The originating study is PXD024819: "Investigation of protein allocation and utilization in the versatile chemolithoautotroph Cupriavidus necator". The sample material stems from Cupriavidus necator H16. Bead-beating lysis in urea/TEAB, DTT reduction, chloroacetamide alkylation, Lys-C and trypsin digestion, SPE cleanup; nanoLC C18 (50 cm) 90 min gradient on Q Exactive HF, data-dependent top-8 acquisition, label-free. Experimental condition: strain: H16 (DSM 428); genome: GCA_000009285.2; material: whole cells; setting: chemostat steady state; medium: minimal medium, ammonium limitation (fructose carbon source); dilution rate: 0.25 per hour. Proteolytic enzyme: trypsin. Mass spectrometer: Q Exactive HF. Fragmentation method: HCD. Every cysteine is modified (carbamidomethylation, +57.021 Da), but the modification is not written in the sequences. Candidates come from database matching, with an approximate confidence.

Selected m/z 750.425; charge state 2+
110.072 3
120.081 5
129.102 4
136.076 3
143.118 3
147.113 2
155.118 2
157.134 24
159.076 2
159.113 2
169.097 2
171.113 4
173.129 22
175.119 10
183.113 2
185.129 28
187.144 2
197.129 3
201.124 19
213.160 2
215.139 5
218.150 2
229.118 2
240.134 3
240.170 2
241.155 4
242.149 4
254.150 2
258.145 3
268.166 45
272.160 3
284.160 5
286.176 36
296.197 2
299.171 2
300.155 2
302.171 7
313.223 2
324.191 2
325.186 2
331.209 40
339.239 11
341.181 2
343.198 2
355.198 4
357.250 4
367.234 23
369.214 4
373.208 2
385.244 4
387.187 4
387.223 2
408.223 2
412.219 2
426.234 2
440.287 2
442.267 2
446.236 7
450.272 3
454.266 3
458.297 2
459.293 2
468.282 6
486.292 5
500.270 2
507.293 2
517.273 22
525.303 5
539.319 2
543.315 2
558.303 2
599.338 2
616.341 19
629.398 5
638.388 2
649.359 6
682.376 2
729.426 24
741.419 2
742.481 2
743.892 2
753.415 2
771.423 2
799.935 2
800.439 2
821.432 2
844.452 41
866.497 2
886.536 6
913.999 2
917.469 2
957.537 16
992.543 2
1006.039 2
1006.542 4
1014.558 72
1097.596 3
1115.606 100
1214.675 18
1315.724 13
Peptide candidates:
1. ALTVTGLDLVADGVR [0.99]
Modifications: none
Formula: C65H114N18O22
Monoisotopic mass: 1498.8355 Da
Intensity explained: 84%
Taxon: Cupriavidus necator
Neutral mass: 1498.835 Da
Peak annotations: [(143.118, "int GL-CO"), (157.134, "a2+"), (159.076, "int TG"), (171.113, "int GL"), (173.129, "int TV-CO"), (175.119, "y1+"), (183.113, "int TV-H2O"), (185.129, "b2+"), (187.144, "int LT-CO"), (197.129, "int LT-H2O"), (201.124, "int TV"), (213.160, "int LV"), (215.139, "int LT"), (229.118, "int LD"), (240.134, "int VTG-H2O"), (254.150, "int TGL-H2O"), (258.145, "int VTG"), (268.166, "b3-H2O+"), (272.160, "int TGL"), (284.160, "int TVT-H2O"), (286.176, "b3+"), (302.171, "int TVT"), (331.209, "y3+"), (357.250, "a4+"), (367.234, "b4-H2O+"), (385.244, "b4+"), (387.187, "int TGLD"), (446.236, "y4+"), (458.297, "a5+"), (468.282, "b5-H2O+"), (486.292, "b5+"), (517.273, "y5+"), (525.303, "b6-H2O+"), (543.315, "b6+"), (558.303, "y11++"), (616.341, "y6+"), (638.388, "b7-H2O+"), (649.359, "y13-H2O++"), (729.426, "y7+"), (741.419, "precursor-H2O++"), (753.415, "b8-H2O+"), (771.423, "b8+"), (844.452, "y8+"), (866.497, "b9-H2O+"), (957.537, "y9+"), (1014.558, "y10+"), (1097.596, "y11-H2O+"), (1115.606, "y11+"), (1214.675, "y12+"), (1315.724, "y13+")]